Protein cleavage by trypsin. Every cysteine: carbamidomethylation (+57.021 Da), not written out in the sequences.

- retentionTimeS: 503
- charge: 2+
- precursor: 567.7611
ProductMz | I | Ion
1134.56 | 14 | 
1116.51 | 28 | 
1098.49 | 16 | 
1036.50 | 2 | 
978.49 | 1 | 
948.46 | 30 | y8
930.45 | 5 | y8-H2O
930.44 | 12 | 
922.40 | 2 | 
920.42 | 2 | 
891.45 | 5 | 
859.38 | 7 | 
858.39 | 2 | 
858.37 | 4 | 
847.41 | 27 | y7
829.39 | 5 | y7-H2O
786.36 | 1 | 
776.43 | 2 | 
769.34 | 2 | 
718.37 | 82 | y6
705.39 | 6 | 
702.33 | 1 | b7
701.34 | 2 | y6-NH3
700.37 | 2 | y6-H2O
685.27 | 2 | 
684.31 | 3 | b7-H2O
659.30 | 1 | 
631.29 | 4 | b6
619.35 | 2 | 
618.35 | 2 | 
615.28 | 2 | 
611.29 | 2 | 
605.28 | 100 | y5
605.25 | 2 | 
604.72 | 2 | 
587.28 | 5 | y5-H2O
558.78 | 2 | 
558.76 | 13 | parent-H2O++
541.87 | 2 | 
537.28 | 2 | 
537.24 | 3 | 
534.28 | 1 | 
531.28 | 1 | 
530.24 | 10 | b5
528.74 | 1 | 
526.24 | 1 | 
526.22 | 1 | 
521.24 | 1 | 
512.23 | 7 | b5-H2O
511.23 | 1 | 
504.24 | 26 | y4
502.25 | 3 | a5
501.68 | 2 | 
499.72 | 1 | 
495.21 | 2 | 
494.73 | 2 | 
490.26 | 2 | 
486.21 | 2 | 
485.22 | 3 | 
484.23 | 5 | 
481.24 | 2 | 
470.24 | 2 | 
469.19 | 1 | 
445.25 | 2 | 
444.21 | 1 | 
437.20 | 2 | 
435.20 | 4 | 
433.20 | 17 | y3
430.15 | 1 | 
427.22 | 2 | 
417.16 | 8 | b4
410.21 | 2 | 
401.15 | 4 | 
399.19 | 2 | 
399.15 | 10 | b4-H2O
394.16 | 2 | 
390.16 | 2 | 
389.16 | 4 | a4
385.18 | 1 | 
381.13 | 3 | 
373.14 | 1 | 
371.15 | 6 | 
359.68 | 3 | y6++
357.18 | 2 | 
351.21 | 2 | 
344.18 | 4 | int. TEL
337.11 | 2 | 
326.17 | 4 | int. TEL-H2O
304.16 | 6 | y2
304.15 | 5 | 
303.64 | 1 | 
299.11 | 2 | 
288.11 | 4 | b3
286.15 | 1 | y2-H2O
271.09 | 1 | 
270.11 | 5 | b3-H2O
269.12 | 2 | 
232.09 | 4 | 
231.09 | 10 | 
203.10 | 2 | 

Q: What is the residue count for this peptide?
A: Residues: 10.

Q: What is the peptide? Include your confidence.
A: GETELTAEER, probability 99%

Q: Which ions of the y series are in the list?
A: y2, y3, y4, y5, y6, y7 and y8.

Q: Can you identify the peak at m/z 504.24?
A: The peak at m/z 504.24 belongs to y4, i.e. the last 4 residues (AEER), charge 1+.

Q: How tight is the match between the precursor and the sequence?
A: The calculated m/z is 567.7673, so the error is -10.9 ppm.